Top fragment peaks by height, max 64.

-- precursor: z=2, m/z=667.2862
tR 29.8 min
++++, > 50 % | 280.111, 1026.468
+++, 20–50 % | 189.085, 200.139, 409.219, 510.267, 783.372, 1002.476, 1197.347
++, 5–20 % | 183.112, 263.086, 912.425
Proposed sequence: C(cam)FNEC(cam)ITSFR
Probability correct: 0.99
Modified residues: carbamidomethylation on C1 and carbamidomethylation on C5; Molecular formula: C56H84N16O18S2; Calculated monoisotopic mass: 1332.5591 Da; Mass error: -0.9 ppm; Explained intensity: 66%; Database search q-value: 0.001; Observed mass: 1332.558 Da; Order taken from the database: C1-F2, E4-I6, S8-R10
Matched peaks: a2 280.111; y8 1026.468; y4 510.267; internal TS 189.085; y3 409.219; y7 912.425

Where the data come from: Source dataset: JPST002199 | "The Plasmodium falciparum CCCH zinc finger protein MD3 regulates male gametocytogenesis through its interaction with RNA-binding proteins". Sample details: organism: Plasmodium falciparum. Peptides were generated by digestion with trypsin. Method used for fragmentation: HCD.